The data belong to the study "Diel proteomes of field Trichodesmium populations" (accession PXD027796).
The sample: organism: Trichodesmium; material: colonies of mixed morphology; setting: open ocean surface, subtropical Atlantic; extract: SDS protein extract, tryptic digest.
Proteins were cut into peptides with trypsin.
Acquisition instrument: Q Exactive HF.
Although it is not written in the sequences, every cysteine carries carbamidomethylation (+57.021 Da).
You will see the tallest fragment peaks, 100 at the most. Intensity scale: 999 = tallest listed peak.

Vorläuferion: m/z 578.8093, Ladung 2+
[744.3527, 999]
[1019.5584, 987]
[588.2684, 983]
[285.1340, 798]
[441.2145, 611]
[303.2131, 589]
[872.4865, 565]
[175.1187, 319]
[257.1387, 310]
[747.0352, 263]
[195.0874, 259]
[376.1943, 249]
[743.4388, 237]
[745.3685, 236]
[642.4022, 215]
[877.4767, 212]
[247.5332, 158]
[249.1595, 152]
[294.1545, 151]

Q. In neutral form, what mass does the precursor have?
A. 1155.604 Da, found by subtracting 1.00728 from the m/z and multiplying the difference by 2.

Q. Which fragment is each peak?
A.
y1+: 175.1187
a2+: 257.1387
b2+: 285.1340
y2+: 303.2131
y6+: 743.4388
y7+: 872.4865
y8+: 1019.5584

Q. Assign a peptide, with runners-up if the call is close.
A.
- HFETPIEKR (prob. 90%)
- HFETPLEKR (prob. 10%)
The sequence fits with Ile and with Leu.